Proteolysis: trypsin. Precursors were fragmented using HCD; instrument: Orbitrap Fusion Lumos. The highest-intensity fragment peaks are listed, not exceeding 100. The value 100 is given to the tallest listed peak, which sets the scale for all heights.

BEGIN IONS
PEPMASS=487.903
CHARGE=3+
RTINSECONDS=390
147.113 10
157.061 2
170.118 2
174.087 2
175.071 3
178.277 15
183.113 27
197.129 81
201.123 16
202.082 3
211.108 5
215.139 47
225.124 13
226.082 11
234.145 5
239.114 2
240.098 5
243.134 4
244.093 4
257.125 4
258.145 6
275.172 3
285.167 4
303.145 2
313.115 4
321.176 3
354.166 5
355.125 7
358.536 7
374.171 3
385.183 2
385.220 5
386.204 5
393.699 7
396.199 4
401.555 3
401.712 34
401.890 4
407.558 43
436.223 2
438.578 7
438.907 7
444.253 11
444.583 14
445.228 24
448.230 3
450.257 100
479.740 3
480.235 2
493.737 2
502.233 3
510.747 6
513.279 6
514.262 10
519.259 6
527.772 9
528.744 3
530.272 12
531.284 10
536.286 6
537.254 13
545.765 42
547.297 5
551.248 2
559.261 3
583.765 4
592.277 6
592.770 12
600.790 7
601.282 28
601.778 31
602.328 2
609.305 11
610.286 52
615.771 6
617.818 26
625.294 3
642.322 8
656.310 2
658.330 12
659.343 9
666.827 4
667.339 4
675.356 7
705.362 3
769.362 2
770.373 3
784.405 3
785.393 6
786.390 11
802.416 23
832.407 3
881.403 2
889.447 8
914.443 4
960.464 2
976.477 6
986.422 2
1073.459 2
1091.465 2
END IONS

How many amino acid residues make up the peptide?
13 amino acid residues.

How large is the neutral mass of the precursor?
1460.687 Da, i.e. (m/z − 1.00728) × 3.

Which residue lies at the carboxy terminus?
Lysine (K)

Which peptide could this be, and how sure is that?
EIENSSPNRNSSK (prob. 99%)

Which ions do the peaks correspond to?
y1+ at 147.113, a2+ at 215.139, b2-H2O+ at 225.124, y2+ at 234.145, b2+ at 243.134, y3+ at 321.176, b3-H2O+ at 354.166, y7++ at 401.712, y8-H2O++ at 436.223, y8++ at 445.228, y9-H2O++ at 479.740, y9-NH3++ at 480.235, y10-NH3++ at 537.254, y10++ at 545.765, y11-H2O++ at 601.282, y11-NH3++ at 601.778, y11++ at 610.286, internal-PNRNSS at 656.310, y12++ at 666.827, y6+ at 705.362, y7-H2O+ at 784.405, y7-NH3+ at 785.393, y7+ at 802.416, y8+ at 889.447, y9+ at 976.477